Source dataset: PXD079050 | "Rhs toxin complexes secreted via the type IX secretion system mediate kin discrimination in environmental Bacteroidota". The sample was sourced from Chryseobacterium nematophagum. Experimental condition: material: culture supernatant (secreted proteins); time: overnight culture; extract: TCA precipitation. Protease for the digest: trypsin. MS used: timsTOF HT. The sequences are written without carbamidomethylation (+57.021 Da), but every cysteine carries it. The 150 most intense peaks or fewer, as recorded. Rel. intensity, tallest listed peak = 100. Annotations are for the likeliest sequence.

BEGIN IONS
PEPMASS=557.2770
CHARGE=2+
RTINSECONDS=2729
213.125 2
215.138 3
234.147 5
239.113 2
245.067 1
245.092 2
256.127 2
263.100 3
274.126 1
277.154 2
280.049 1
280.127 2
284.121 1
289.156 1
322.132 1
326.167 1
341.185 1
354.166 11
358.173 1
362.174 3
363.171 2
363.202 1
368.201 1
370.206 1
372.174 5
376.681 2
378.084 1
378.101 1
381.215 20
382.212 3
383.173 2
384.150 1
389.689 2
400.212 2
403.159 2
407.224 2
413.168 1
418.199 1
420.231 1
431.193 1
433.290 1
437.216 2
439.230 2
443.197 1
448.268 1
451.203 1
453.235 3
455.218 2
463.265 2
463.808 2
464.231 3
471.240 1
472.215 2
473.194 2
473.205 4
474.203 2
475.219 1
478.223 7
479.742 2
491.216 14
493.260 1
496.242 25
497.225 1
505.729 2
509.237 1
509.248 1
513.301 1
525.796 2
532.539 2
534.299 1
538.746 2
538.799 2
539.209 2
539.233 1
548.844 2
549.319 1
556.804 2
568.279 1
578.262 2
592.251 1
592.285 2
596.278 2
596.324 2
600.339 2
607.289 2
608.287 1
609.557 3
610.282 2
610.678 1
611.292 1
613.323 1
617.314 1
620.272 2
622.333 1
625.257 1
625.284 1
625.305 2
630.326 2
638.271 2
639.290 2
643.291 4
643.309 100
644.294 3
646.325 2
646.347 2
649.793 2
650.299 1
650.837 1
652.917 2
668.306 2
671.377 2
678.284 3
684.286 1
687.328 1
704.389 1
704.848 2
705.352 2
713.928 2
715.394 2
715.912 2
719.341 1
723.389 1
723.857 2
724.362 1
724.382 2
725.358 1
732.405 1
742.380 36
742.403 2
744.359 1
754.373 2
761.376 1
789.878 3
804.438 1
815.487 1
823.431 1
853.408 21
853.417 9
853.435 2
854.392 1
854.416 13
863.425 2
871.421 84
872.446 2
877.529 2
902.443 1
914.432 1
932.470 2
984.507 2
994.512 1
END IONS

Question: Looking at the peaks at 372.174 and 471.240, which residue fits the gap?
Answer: A difference of 99.066 is observed; it matches valine (V), residue mass 99.068.

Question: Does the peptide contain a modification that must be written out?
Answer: None to report.

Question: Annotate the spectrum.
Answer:
y2: 234.147
y3: 381.215
y4: 496.242
y5: 643.309
y6: 742.380
y7: 871.421
y8: 984.507
b3: 372.174
b4: 471.240
y3-H2O: 363.202
y4-H2O: 478.223
y5-H2O: 625.305
y6-NH3: 725.358
y7-H2O: 853.408
y7-NH3: 854.392
b3-H2O: 354.166
b4-H2O: 453.235
a2: 215.138
VFD internal: 362.174
EVFD internal: 491.216

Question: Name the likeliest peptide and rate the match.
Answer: EIEVFDFSK (prob. 0.99)

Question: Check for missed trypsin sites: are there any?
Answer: There are none.

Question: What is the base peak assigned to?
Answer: The identity of the m/z 643.309 peak is y5: the last 5 residues (FDFSK), charge 1+.

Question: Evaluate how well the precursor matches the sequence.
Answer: The mass error is +0.4 ppm, as the calculated m/z is 557.2768.

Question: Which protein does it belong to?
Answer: ABC transporter ATPase (D1631_04350, A0A3M7TCE0), residues 131 to 139; it is shared, with other genes numbering 1.